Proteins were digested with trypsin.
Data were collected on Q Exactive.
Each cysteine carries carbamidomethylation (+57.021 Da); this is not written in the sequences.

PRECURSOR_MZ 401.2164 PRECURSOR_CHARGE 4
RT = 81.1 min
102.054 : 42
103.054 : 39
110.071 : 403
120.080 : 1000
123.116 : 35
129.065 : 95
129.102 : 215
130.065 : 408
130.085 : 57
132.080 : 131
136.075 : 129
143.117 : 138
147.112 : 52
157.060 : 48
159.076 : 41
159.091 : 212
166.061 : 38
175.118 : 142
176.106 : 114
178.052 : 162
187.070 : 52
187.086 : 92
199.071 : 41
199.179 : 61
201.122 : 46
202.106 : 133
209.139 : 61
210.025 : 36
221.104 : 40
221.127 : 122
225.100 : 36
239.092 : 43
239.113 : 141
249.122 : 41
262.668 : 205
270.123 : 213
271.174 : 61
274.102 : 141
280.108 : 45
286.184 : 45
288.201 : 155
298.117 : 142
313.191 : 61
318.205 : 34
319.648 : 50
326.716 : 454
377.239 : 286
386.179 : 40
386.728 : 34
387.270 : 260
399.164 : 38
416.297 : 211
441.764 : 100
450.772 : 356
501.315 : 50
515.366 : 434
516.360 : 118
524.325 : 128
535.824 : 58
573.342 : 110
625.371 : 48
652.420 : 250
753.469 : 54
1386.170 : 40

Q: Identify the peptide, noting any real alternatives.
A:
#1 EWTDGLFTHVLRK (prob. 0.99)

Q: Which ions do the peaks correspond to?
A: 102.054 [a1+]; 110.071 [Imm-H]; 120.080 [Imm-F]; 129.102 [y1-H2O+]; 130.085 [y1-NH3+]; 147.112 [y1+]; 159.091 [Imm-W]; 221.104 [int TH-H2O]; 221.127 [int FT-CO]; 239.113 [int TH]; 249.122 [int FT]; 274.102 [int TDG]; 286.184 [y2-NH3+]; 298.117 [b2-H2O+]; 318.205 [y5-NH3++]; 326.716 [y5++]; 377.239 [y6++]; 386.179 [int FTH]; 399.164 [b3-H2O+]; 416.297 [y3+]; 441.764 [y7-H2O++]; 450.772 [y7++]; 515.366 [y4+]; 535.824 [y9++]; 652.420 [y5+]; 753.469 [y6+]